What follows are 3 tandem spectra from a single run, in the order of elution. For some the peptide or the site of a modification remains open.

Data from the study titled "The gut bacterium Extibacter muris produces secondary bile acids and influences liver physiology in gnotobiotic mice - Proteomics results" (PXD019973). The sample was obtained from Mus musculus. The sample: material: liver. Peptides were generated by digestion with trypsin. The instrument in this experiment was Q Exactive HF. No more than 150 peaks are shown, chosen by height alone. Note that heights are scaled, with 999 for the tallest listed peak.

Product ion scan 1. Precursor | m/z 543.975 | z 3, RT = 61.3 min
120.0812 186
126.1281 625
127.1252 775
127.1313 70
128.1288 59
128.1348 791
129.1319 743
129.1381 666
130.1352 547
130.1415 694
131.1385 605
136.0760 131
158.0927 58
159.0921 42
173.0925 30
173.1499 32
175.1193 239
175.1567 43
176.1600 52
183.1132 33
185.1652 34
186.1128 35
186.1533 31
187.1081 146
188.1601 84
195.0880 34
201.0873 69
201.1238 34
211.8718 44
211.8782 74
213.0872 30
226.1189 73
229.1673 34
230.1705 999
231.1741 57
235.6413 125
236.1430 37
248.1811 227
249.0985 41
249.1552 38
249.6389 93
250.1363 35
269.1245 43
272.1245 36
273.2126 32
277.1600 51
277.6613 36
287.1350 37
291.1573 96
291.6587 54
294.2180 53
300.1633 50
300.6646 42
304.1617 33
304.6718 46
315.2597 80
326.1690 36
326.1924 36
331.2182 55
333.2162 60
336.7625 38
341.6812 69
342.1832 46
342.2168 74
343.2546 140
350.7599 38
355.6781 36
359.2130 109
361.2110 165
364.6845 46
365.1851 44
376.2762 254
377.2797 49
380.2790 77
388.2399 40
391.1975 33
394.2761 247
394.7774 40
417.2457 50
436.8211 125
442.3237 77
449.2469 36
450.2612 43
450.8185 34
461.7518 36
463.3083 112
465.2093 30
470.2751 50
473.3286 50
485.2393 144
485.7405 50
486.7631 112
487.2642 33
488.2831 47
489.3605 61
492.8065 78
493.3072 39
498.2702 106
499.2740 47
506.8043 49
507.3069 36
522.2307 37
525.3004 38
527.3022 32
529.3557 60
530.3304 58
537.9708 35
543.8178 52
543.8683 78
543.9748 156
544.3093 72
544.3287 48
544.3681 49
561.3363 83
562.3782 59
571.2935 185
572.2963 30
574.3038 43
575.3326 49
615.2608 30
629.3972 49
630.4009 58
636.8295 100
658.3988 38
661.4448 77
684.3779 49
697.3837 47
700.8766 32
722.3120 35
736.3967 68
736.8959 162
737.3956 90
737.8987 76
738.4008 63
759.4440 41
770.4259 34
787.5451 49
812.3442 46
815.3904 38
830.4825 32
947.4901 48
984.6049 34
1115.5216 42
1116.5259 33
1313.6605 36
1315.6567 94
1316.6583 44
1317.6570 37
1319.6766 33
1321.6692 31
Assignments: 126.13: reporter ion, 127.13: reporter ion, 127.13: reporter ion, 128.13: reporter ion, 128.13: reporter ion, 129.13: reporter ion, 129.14: reporter ion, 130.14: reporter ion, 130.14: reporter ion, 131.14: reporter ion, 230.17: tag ion, 231.17: tag ion 13C, 315.26: a1, 343.25: b1, 376.28: y1, 377.28: y1 13C, 442.32: b2, 463.31: y2, 486.76: y7 2+, 487.26: y7 2+ 13C, 529.36: b3, 537.97: p-H2O 3+, 543.97: p 3+, 544.31: p 3+ 13C, 544.37: y3-H2O, 562.38: y3, 630.40: a4, 658.40: b4, 661.44: y4
Sequence: [TMT6plex]-LVSESSDVVSK[TMT6plex] and a sodium ion in place of a proton (+21.982 Da), position not fixed by the fragments [40%]
Precursor neutral mass: 1628.903 Da

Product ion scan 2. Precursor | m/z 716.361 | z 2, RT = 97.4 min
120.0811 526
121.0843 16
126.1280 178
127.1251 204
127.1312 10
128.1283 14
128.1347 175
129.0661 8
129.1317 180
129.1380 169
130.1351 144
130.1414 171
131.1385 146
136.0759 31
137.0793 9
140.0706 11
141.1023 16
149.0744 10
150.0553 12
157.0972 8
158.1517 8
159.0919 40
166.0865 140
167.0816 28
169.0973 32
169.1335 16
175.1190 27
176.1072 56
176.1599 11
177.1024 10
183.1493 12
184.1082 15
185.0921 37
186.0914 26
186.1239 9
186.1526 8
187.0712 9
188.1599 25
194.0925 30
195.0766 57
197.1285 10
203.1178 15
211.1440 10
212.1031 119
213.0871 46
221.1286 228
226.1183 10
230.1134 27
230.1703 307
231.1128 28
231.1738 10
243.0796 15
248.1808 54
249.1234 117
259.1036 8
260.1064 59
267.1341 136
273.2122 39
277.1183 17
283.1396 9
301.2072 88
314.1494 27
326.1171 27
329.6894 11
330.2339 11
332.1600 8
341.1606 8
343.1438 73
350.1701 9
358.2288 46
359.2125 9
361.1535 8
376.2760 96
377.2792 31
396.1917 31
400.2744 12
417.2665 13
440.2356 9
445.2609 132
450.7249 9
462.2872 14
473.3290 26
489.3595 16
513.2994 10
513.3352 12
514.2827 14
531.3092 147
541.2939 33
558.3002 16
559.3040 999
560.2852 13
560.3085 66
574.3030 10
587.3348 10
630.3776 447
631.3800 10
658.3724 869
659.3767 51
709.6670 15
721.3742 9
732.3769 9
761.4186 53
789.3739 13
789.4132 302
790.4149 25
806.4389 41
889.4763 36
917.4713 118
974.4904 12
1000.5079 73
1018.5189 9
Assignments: 120.08: immonium F, 121.08: immonium F 13C, 126.13: reporter ion, 127.13: reporter ion, 127.13: reporter ion, 128.13: reporter ion, 128.13: reporter ion, 129.13: reporter ion, 129.14: reporter ion, 130.14: reporter ion, 130.14: reporter ion, 131.14: reporter ion, 166.09: y1, 212.10: internal QT-H2O, 230.11: internal QT, 230.17: tag ion, 231.17: tag ion 13C, 249.12: y2-H2O, 259.10: internal GSN, 260.11: internal MQ, 267.13: y2, 273.21: a1, 301.21: b1, 330.23: a2, 332.16: internal TFT-H2O, 343.14: internal MQT-H2O, 350.17: internal TFT, 358.23: b2, 361.15: internal MQT, 396.19: y3-H2O, 417.27: a3, 445.26: b3, 531.31: a4, 541.29: b4-H2O, 559.30: b4, 560.31: b4 13C, 630.38: a5, 631.38: a5 13C, 658.37: b5, 659.38: b5 13C, 761.42: a6, 789.41: b6, 790.41: b6 13C, 889.48: a7, 917.47: b7, 1000.51: b8-H2O, 1018.52: b8
Sequence: [TMT6plex]-AGSNVMQTFTF [99%]
Bond coverage: 10 of 10
Precursor neutral mass: 1430.707 Da
Cleavage: one end was not made by the enzyme

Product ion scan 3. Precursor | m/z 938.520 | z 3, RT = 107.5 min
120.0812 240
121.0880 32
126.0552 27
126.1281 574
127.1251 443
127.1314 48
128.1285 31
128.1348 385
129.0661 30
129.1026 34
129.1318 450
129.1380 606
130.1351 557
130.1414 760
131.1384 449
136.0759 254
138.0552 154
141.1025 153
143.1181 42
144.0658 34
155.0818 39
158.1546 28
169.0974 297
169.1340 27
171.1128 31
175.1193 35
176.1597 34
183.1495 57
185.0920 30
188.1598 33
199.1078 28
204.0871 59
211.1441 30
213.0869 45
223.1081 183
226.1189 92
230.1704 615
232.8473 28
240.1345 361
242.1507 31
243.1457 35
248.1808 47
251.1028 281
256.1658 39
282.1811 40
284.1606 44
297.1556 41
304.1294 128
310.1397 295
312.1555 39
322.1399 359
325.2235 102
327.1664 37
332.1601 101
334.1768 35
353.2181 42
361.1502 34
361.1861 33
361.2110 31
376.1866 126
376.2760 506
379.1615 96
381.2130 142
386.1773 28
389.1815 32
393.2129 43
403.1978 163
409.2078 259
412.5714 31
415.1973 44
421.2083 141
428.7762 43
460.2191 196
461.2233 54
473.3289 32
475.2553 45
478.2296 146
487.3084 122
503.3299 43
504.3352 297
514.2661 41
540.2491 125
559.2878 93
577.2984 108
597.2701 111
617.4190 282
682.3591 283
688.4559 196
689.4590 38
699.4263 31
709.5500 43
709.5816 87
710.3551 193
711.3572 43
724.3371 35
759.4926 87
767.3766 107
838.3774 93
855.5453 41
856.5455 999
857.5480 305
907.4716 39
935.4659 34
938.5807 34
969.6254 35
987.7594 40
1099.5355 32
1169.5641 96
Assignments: 126.13: reporter ion, 127.13: reporter ion, 127.13: reporter ion, 128.13: reporter ion, 128.13: reporter ion, 129.13: reporter ion, 129.14: reporter ion, 130.14: reporter ion, 130.14: reporter ion, 131.14: reporter ion, 136.08: immonium Y, 141.10: internal PA-CO, 143.12: internal AV-CO, 155.08: internal GP, 169.10: internal PA, 171.11: internal AV, 183.15: internal IP-CO, 185.09: internal PD-CO, 211.14: internal IP, 213.09: internal PD, 223.11: a2, 226.12: internal GPA, 230.17: tag ion, 240.13: internal PAA, 242.15: internal LQ, 251.10: b2, 256.17: internal VVG, 282.18: internal AIP, 304.13: b3-H2O, 310.14: internal PPD, 312.16: internal PDV, 322.14: b3, 332.16: internal PAY, 334.18: internal YAV, 353.22: internal VGVP, 376.28: y1, 389.18: internal GPAY, 393.21: a4, 403.20: b4-H2O, 409.21: internal VPPD, 421.21: b4, 428.78: y6 2+, 487.31: y2-NH3, 504.34: y2, 540.25: internal PPDVM, 559.29: b6-H2O, 577.30: b6, 597.27: internal PPDVMG, 617.42: y3, 688.46: y4, 689.46: y4 13C, 759.49: y5, 856.55: y6, 857.55: y6 13C, 969.63: y7
Sequence: SYAVVGVPPDVMGIGPAYAIPAALQK[TMT6plex] [85%]
Bond coverage: 11 of 25
Precursor neutral mass: 2812.538 Da